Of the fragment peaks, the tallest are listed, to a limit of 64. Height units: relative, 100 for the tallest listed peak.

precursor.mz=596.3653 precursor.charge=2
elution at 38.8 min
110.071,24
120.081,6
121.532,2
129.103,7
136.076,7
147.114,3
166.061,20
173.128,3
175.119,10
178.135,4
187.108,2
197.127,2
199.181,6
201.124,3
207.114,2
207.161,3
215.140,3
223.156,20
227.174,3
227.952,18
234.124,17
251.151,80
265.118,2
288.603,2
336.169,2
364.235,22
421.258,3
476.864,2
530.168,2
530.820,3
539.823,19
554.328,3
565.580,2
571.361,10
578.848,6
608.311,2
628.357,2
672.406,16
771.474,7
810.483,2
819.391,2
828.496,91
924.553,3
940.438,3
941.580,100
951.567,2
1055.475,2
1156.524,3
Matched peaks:
  175.119 y1
  571.361 y5
  672.406 y6
  771.474 y7
  828.496 y8
  941.580 y9
  539.823 y10 2+
  251.151 b2
  364.235 b3
  421.258 b4
  554.328 y5-NH3
  810.483 y8-H2O
  924.553 y9-NH3
  530.820 y10-H2O 2+
  223.156 a2
  173.128 VT-CO internal
  187.108 SV internal
  201.124 VT internal
  110.071 imm(H)
Rank 1: LHLGVTPSVIR
Posterior probability: 0.50
Runners-up: LHLGVTPSVLR (0.50)

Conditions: Species listed for the study: Mus musculus and Heterocephalus glaber. The sample: extract: in-gel tryptic digest. For digestion, trypsin was used. Note that the data were acquired on Orbitrap Exploris 480 with HCD fragmentation.